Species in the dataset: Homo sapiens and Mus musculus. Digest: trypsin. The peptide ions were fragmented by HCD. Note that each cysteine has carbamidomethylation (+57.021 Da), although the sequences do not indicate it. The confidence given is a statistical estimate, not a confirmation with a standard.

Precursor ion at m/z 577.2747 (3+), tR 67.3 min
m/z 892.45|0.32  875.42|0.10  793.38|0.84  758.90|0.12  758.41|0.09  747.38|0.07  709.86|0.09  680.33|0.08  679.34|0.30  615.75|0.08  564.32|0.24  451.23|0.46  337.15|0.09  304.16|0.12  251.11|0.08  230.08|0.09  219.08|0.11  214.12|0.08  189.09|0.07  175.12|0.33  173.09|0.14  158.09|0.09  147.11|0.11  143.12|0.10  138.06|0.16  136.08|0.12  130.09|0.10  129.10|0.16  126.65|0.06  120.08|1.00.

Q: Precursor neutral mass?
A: Using (m/z − 1.00728) × 3, the mass is 1728.802 Da.

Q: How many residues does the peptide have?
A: 15 amino acid residues.

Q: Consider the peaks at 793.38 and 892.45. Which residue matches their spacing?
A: The distance between the peaks is 99.07, which fits the residue mass of valine (V), 99.07.

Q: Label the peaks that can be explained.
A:
  175.12 y1
  304.16 y2
  451.23 y3
  564.32 y4
  679.34 y5
  793.38 y6
  892.45 y7
  173.09 b2
  158.09 y1-NH3
  875.42 y7-NH3
  214.12 internal-VN
  230.08 internal-ND
  120.08 F immonium

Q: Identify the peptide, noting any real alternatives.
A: ATGIM(ox)NSFVNDIFER
Certainty: fairly confident

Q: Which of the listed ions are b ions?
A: b2.

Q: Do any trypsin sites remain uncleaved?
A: It has none.

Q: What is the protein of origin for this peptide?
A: Core Histone H2A/H2B/H3 domain-containing protein (H2bc22, Q8C622, Mus musculus), residues 59 to 73.

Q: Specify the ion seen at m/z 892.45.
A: That's y7 at m/z 892.45, in other words the last 7 residues (VNDIFER), charge 1+.